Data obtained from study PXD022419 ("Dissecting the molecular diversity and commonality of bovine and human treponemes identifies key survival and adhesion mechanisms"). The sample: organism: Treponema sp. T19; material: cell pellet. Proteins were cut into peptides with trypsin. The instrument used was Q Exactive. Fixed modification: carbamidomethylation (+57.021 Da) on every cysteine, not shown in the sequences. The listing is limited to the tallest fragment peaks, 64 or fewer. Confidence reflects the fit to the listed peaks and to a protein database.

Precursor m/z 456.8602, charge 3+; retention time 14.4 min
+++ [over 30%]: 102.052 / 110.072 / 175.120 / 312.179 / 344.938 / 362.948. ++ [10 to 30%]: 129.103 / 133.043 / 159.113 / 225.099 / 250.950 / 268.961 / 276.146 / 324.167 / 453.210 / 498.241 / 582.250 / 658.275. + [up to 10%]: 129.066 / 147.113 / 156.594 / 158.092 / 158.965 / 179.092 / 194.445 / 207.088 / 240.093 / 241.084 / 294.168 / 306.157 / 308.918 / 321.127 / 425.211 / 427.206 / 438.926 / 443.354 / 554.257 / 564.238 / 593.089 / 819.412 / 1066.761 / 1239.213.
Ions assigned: 110.072 = imm. H; 133.043 = imm. C(cam); 156.594 = y2^2+; 158.092 = y1-NH3; 175.120 = y1; 207.088 = b2-H2O; 225.099 = b2; 294.168 = y2-H2O; 306.157 = b3-H2O; 312.179 = y2; 321.127 = y5-NH3^2+; 324.167 = b3; 427.206 = y3; 453.210 = b4; 498.241 = y4; 554.257 = a5; 564.238 = b5-H2O; 582.250 = b5; 658.275 = y5
Interpretation: HSVEEECADHR
Conf.: near certain
Mods: only the fixed ones
Molecular formula: C53H81N19O22S
Monoisotopic mass: 1367.5524 Da
Explained intensity: 63%
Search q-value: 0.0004
Source protein: DNA 3'-5' helicase (HMPREF9195_02220, A0AA87TE10)
Precursor neutral mass: 1367.559 Da
Residues the ladder does not order: H1-S2